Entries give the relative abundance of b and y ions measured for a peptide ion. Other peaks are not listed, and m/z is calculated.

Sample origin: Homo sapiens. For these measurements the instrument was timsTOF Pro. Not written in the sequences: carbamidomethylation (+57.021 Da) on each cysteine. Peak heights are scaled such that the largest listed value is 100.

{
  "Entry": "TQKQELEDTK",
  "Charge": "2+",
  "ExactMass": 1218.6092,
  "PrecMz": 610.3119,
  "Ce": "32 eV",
  "mz": [358.2085, 492.2300, 605.3141, 615.3097, 728.3937, 734.3567, 862.4153, 990.5102],
  "intensity": [73, 100, 82, 63, 45, 54, 69, 45],
  "label": ["b3", "y4", "y5", "b5", "b6", "y6", "y7", "y8"]
}

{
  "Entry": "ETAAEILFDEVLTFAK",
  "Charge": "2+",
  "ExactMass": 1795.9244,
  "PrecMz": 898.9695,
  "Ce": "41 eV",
  "mz": [373.1718, 466.2660, 502.2144, 615.2985, 678.4185, 728.3825, 922.4880, 1069.5564, 1119.5205, 1182.6405, 1295.7246, 1424.7672],
  "intensity": [74, 81, 100, 62, 84, 58, 66, 26, 57, 78, 38, 37],
  "label": ["b4", "y4", "b5", "b6", "y6", "b7", "y8", "y9", "b10", "y10", "y11", "y12"]
}

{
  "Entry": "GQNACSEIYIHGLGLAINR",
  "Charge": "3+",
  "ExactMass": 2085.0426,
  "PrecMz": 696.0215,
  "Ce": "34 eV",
  "mz": [300.1302, 371.1674, 475.7802, 586.3671, 637.2852, 643.3886, 670.3959, 734.9172, 756.4727, 778.4332, 813.4941, 858.4485, 893.9670, 899.4512, 950.5530, 950.9885, 1226.7004],
  "intensity": [99, 61, 77, 73, 61, 72, 86, 71, 83, 98, 43, 92, 100, 33, 94, 76, 52],
  "label": ["b3", "b4", "y9^2", "y5", "b11^2", "y6", "y12^2", "y13^2", "y7", "y14^2", "y8", "y15^2", "y16^2", "b17^2", "y9", "y17^2", "y11"]
}

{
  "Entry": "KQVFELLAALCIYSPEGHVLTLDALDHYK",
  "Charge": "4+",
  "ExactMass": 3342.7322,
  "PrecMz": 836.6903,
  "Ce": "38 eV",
  "mz": [429.7578, 447.2350, 465.2764, 500.7949, 562.2620, 632.3402, 637.3523, 644.3508, 741.3910, 745.4243, 746.3832, 854.4387, 858.5084, 861.4101, 897.9547, 929.5455, 974.4942, 979.4863, 1000.5826, 1036.0283, 1075.5419, 1113.6666, 1116.0437, 1188.6260, 1208.1042, 1273.6973, 1386.7814],
  "intensity": [100, 61, 45, 61, 65, 56, 77, 64, 83, 53, 71, 82, 31, 72, 65, 32, 54, 16, 47, 94, 42, 47, 72, 51, 49, 42, 55],
  "label": ["b7^2", "y3", "b8^2", "b9^2", "y4", "b5", "b11^2", "y11^2", "y13^2", "b6", "y6", "y15^2", "b7", "y7", "y16^2", "b8", "y8", "y17^2", "b9", "y18^2", "y9", "b10", "y19^2", "y10", "y21^2", "b11", "b12"]
}

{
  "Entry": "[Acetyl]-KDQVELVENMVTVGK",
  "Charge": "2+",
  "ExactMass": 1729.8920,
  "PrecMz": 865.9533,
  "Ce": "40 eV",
  "mz": [755.3934, 983.5044, 1089.5973, 1097.5474, 1218.6399, 1317.7083],
  "intensity": [100, 27, 30, 61, 51, 14],
  "label": ["b6", "b8", "y10", "b9", "y11", "y12"]
}